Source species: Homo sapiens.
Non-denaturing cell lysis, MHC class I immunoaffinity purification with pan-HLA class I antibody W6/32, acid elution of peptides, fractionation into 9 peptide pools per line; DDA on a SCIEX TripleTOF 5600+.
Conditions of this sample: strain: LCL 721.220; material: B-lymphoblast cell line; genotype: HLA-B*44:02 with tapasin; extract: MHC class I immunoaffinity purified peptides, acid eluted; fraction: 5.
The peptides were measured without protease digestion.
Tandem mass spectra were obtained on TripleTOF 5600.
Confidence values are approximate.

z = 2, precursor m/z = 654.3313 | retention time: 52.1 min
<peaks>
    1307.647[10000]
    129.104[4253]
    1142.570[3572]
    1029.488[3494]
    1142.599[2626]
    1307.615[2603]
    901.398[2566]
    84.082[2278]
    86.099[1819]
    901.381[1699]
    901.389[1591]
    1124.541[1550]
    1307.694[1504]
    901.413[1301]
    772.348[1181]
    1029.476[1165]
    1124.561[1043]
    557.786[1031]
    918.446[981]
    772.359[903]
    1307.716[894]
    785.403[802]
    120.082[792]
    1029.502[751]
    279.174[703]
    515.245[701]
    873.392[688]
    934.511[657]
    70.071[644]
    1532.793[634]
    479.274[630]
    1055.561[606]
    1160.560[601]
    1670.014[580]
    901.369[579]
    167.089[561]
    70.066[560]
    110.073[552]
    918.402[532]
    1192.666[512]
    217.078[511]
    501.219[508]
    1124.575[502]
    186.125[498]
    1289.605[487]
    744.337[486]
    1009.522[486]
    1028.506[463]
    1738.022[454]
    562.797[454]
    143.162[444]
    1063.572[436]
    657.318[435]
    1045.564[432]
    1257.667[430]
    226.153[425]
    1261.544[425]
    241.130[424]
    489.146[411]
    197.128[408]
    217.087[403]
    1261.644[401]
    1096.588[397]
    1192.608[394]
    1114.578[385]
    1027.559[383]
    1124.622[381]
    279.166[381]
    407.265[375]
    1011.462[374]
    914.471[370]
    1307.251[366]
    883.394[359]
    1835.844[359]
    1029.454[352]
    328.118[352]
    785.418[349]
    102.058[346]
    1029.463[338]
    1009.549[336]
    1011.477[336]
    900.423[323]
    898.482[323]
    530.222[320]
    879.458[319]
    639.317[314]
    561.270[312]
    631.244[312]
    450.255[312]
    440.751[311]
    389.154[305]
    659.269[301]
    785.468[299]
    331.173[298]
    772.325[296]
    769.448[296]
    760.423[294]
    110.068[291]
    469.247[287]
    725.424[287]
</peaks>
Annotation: y2 +LF (279.174), y3 +K (407.265), y8 (1063.572), y9 +E (1192.608), b4 (530.222), b5 +E (659.269), b6 +L (772.348), b7 +E (901.389), b8 +K (1029.488), b8++ (515.245), b9 +L (1142.570), y6-H2O (760.423), y8-H2O (1045.564), b8-H2O (1011.477), b9-H2O (1124.561), a2 (217.078), a7 (873.392), a9 (1114.578), p (1307.647), K-NH3 immonium (84.082), L/I immonium (86.099), F immonium (120.082)
Likeliest peptide: DEERELEKLF
Confidence: 0.99
Modifications: none | Chemical formula: C57H90N14O21 | Precursor error: +5.8 ppm | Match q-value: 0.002